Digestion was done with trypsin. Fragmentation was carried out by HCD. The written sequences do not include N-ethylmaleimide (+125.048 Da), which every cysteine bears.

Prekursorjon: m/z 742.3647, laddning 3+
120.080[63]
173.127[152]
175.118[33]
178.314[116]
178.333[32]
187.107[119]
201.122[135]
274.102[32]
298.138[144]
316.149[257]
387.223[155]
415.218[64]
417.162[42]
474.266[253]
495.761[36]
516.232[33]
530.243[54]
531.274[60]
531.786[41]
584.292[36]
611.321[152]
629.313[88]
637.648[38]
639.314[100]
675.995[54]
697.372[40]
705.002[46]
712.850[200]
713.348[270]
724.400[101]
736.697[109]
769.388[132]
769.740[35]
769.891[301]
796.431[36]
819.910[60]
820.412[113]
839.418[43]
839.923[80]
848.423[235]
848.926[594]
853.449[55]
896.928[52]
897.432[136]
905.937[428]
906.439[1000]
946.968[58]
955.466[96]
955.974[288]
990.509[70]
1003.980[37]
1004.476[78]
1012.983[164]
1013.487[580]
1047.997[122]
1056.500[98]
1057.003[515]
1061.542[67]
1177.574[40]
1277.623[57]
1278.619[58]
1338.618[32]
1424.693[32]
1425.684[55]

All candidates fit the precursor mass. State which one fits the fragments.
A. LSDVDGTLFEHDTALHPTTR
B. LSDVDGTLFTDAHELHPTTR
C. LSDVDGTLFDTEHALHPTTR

B, that is, LSDVDGTLFTDAHELHPTTR. Matches (b and y ions) = 19 for A, 24 for B and 21 for C.

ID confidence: 99%
Identified fragments: Imm-F (120.080) | a_2 (173.127) | y_1 (175.118) | b_2 (201.122) | internal-DGT (274.102) | b_3-H2O (298.138) | b_3 (316.149) | a_4 (387.223) | b_4 (415.218) | internal-SDVD (417.162) | y_4 (474.266) | y_8 2+ (495.761) | b_5 (530.243) | y_9 2+ (531.274) | y_5 (611.321) | y_11 2+ (639.314) | y_12 2+ (712.850) | y_12 2+ isotope (713.348) | y_6 (724.400) | precursor-NH3 3+ (736.697) | y_13 2+ (769.388) | y_14 2+ (819.910) | y_14 2+ isotope (820.412) | y_15-H2O 2+ (839.418) | y_15-H2O 2+ isotope (839.923) | y_15 2+ (848.423) | y_7 (853.449) | y_16-H2O 2+ (896.928) | y_16-NH3 2+ (897.432) | y_16 2+ (905.937) | y_17-NH3 2+ (946.968) | y_17 2+ (955.466) | y_8 (990.509) | y_18-H2O 2+ (1003.980) | y_18-NH3 2+ (1004.476) | y_18 2+ (1012.983) | y_19-NH3 2+ (1047.997) | y_19 2+ (1056.500) | y_9 (1061.542) | y_11 (1277.623) | y_11 isotope (1278.619) | y_12 (1424.693)